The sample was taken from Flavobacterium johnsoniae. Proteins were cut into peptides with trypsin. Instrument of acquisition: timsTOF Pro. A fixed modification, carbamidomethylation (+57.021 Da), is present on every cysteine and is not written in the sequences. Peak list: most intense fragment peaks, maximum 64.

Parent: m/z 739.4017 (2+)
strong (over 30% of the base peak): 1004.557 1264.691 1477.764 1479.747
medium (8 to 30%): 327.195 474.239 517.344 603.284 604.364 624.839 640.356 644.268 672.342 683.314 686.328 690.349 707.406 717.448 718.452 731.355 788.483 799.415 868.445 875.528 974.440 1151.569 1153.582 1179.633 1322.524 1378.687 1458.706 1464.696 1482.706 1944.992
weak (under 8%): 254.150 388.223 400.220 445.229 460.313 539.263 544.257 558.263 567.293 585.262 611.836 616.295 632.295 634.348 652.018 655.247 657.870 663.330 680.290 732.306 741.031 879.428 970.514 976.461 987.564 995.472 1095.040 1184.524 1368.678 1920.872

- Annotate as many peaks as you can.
  460.313 y4
517.344 y5 +G
604.364 y6 +S
717.448 y7 +L
788.483 y8 +A
875.528 y9 +S
1004.557 y10 +E
1264.691 y12 +LM(+15.99)
474.239 b4
603.284 b5 +E
567.293 y11-18^2+
585.262 b5-18
707.406 prec-64^2+

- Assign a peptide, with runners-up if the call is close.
  VNLM(+15.99)ESALSGSILK
Estimated probability: 0.99
Lower-ranked matches: none

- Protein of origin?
  Cytochrome c-type biogenesis protein CcsB (SAMN05444388_11031, A0A1M5SLW5), residues 665 to 678 (not unique: other genes encoding it, 1).

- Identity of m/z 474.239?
  Ion: b4. m/z: 474.239. Corresponds to the first 4 residues (VNLM), charge 1+.